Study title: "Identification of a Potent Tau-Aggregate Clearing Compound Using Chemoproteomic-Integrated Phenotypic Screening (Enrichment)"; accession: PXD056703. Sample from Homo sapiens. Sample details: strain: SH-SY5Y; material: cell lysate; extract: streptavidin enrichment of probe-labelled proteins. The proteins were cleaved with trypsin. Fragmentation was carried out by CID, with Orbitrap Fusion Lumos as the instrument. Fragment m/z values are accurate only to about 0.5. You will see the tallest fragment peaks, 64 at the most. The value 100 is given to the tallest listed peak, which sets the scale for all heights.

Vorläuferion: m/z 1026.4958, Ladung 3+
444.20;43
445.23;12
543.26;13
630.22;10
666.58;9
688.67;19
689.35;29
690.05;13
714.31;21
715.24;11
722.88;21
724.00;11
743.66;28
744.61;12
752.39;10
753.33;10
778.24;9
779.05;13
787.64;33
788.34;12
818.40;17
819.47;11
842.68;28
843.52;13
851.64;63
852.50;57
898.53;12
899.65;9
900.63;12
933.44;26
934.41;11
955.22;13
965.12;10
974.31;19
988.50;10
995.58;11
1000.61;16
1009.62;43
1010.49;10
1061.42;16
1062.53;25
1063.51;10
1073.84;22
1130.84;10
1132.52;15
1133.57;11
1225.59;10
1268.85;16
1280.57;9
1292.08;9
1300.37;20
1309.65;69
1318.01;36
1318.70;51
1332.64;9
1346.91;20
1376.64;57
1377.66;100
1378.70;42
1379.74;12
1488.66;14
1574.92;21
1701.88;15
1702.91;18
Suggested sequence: SEPVK[TMT6plex]EESSELEQPFAQDTSSVGPDR, probable, 90%
Share of listed intensity explained: 34%; Bond coverage: 11 of 25; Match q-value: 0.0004; Observed mass: 3076.466 Da; Order not fixed by the main ion series: S1-E10, P14-F15, T19-S20, G23-R26
Assigned peaks: 444.20 = y4; 445.23 = y4 isotope; 543.26 = y5; 630.22 = y6; 666.58 = b10++; 722.88 = b11++; 752.39 = b5-H2O; 753.33 = y14++ or b5-NH3; 787.64 = b12++; 818.40 = y8; 819.47 = y8 isotope; 851.64 = b13++; 933.44 = y9; 934.41 = y9 isotope; 1061.42 = y10; 1130.84 = b18++; 1132.52 = y11; 1133.57 = y11 isotope; 1318.01 = b22++; 1376.64 = y13; 1701.88 = b13; 1702.91 = b13 isotope